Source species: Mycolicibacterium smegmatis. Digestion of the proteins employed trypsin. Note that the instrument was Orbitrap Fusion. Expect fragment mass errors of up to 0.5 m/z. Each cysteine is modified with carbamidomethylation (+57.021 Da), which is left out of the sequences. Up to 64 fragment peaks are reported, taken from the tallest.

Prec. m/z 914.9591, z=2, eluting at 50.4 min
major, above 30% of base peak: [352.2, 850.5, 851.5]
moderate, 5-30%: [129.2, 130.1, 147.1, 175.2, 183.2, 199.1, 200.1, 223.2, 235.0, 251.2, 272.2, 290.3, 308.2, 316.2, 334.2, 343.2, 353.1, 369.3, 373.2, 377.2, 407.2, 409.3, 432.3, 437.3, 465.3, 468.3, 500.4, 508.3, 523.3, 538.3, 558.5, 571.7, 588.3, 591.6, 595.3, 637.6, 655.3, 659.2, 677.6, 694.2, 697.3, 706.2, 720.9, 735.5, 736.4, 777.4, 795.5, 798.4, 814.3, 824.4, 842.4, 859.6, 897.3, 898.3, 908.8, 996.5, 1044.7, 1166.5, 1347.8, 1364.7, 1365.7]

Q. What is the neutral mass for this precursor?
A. Taking the proton mass 1.00728 off the m/z and then multiplying by 2 gives 1827.904 Da.

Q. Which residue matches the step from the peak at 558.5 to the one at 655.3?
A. A residue mass of 97.1, that of proline (P), matches the observed gap of 96.8.

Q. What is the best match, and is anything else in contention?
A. QVDTNPDVTPGQIGIM[Oxidation]K, high

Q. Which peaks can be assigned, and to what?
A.
- y1-H2O, 129.2
- y1, 147.1
- a2, 200.1
- b3, 343.2
- y3, 407.2
- b5, 558.5
- b6, 655.3
- y16 2+, 850.5
- y8, 859.6
- b13-H2O, 1347.8

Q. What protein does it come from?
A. Acyl-CoA dehydrogenase (MSMEG_4118, A0QZR2), residues 326 to 342.